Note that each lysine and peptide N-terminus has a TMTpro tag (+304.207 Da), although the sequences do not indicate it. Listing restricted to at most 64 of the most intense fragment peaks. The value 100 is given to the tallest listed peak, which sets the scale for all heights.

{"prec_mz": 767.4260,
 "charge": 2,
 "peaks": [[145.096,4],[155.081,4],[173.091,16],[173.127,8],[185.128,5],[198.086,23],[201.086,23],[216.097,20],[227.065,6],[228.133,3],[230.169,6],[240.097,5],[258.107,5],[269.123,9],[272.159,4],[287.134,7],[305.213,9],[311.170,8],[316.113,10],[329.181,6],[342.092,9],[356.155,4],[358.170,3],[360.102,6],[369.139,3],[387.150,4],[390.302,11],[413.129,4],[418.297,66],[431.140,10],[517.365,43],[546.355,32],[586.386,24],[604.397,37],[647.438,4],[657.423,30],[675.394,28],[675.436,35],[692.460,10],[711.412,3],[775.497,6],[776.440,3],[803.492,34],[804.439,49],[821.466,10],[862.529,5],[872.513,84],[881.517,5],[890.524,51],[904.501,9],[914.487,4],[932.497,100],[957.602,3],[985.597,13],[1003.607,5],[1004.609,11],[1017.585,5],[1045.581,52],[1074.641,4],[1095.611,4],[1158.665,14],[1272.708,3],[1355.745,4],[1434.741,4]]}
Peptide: LQEEQLLNTAA (prob. 99%)
PTMs: only the fixed ones; Elemental formula: C60[13C]7H113N15[15N]2O23; Calculated mass: 1532.8371 Da; Mass error: +0.2 ppm; Matched intensity: 42%; Bond coverage: 8 of 10; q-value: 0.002; Protein's organism: Mus musculus; Neutral mass: 1532.837 Da; Residues whose order the peaks leave open: T9-A11
What each peak is: 269.123 int(NTA-H2O); 287.134 int(NTA); 305.213 intact tag; 311.170 int(LNT-H2O); 329.181 int(LNT); 358.170 y4-H2O; 369.139 int(QEE-H2O); 387.150 int(QEE); 390.302 a1; 418.297 b1; 546.355 b2; 675.394 b3; 776.440 a4; 804.439 b4; 904.501 a5; 914.487 b5-H2O; 932.497 b5; 1017.585 a6; 1045.581 b6; 1158.665 b7; 1272.708 b8; 1355.745 b9-H2O

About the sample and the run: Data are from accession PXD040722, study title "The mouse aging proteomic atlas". The sample under study is from Mus musculus. Conditions of this sample: strain: C57BL/6J; genotype: wild type; mixed in run: ages 6, 15, 24 and 30 months. Enzymatic digestion was performed using trypsin. The instrument in this experiment was Orbitrap Fusion Lumos.